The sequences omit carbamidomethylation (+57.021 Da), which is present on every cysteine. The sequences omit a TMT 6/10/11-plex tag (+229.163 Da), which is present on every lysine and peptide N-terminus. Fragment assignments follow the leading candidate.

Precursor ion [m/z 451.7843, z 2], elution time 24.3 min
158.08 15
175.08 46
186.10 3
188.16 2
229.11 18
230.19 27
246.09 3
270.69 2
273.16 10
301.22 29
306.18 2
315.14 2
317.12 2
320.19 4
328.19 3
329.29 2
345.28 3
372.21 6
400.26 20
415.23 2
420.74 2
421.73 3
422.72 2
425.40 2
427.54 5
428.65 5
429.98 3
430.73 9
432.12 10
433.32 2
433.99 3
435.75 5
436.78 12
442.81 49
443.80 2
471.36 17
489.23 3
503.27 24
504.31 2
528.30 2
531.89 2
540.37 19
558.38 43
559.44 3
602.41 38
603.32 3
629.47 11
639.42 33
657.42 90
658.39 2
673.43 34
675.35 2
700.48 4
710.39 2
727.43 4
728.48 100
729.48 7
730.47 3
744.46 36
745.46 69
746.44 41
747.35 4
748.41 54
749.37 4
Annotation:
y1 +R 175.08
y2 +A 246.09
y3 +V 345.28
y4 +S 432.12
y5 +A 503.27
y6 +V 602.41
b1 +A 301.22
b2 +V 400.26
b3 +A 471.36
b4 +S 558.38
b5 +V 657.42
b6 +A 728.48
y1-NH3 158.08
y2-NH3 229.11
y3-NH3 328.19
b4-H2O 540.37
b5-H2O 639.42
b6-H2O 710.39
a1 273.16
a2 372.21
a5 629.47
a6 700.48
prec-H2O^2 442.81
y5 13C 504.31
b4 13C 559.44
y6 13C 603.32
b5 13C 658.39
b6 13C 729.48
Possible peptides:
  AVASVAR (99%)
Elemental formula: C36[13C]4H72N11[15N]O11
Calculated mass: 901.5548 Da
Explained intensity: 63%
Backbone bonds with an ion: 6 of 6
Protein: Gem-associated protein 4 (GEMIN4, P57678)
Protein's organism: Homo sapiens
Residues whose order the peaks leave open: none

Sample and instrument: The analysed material came from Homo sapiens. The sample: fraction: 17. Proteolysis was carried out with trypsin. Fragmentation was carried out by CID, with Orbitrap Fusion Lumos as the instrument. Fragments were measured at unit resolution, so match them within 0.5 m/z.